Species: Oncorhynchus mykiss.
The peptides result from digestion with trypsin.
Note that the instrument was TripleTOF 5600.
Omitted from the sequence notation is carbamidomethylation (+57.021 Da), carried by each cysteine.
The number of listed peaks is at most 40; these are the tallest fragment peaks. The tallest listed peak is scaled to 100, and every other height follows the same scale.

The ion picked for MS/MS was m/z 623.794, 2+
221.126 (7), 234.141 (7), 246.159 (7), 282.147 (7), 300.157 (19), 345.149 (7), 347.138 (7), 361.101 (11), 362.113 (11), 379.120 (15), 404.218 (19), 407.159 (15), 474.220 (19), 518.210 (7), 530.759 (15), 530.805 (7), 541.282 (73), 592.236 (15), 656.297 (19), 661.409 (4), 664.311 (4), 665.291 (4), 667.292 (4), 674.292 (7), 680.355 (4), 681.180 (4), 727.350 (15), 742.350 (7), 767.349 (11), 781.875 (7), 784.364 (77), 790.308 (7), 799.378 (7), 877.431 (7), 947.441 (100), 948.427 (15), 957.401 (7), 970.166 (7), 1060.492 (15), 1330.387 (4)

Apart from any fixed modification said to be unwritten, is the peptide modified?
No, none to report.

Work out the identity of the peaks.
246.16 [y2 +AR], 404.22 [y4 +GT], 541.28 [y5 +H], 727.35 [y7 +AD], 784.36 [y8 +G], 947.44 [y9 +Y], 474.22 [y9^2], 530.76 [y10^2 +I], 300.16 [b3 +GEI], 767.35 [y8-NH3], 282.15 [b3-H2O], 407.16 [internal YGAD]

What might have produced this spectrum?
GEIYGADHGTAR [99%]

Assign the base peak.
m/z 947.441 is due to y9, that is, the last 9 residues (YGADHGTAR), charge 1+.

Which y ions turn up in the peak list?
y2, y4, y5, y7, y8, y9 and y10.

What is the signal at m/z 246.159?
At m/z 246.159: y2, corresponding to the last 2 residues (AR), charge 1+.